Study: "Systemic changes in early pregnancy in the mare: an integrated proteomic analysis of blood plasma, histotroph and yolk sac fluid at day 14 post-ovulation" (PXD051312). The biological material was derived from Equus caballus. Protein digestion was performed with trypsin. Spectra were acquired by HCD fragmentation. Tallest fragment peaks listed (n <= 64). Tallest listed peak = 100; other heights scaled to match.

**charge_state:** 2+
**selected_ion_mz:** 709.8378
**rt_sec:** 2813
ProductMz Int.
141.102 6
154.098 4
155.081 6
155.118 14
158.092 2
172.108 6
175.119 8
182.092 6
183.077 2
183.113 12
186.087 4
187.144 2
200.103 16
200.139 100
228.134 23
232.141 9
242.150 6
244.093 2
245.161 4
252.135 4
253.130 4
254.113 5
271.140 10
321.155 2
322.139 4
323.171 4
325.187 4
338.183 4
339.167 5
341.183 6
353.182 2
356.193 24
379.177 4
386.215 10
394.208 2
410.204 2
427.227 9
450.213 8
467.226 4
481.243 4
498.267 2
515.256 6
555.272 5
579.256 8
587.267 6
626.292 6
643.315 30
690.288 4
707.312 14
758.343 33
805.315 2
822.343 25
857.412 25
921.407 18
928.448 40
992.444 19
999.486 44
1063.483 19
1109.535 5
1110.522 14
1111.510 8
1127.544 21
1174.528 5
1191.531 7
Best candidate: NIQAAVDQEAM(+15.99)GR
Confidence: confident
Formula: C56H95N19O22S | Calculated monoisotopic mass: 1417.6620 Da | Error: -0.7 ppm | Share of listed intensity explained: 81% | Bond coverage: 11 of 12 | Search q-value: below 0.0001 | Protein's organism: Equus caballus
Assigned peaks: y1-NH3 at 158.09 | internal QA-CO at 172.11 | y1 at 175.12 | internal QA at 200.10 | a2 at 200.14 | b2 at 228.13 | y2 at 232.14 | internal IQ at 242.15 | internal DQ at 244.09 | internal QAA at 271.14 | b3-H2O at 338.18 | b3-NH3 at 339.17 | b3 at 356.19 | y3 at 379.18 | y4-CH4SO at 386.22 | b4-NH3 at 410.20 | b4 at 427.23 | y4 at 450.21 | b5-NH3 at 481.24 | b5 at 498.27 | y5-CH4SO at 515.26 | y5 at 579.26 | y11-H2O^2 at 587.27 | y6-CH4SO at 643.32 | y6-NH3 at 690.29 | y6 at 707.31 | y7-CH4SO at 758.34 | y7-NH3 at 805.32 | y7 at 822.34 | y8-CH4SO at 857.41 | y8 at 921.41 | y9-CH4SO at 928.45 | y9 at 992.44 | y10-CH4SO at 999.49 | y10 at 1063.48 | y11-CH4SO at 1127.54 | y11-NH3 at 1174.53 | y11 at 1191.53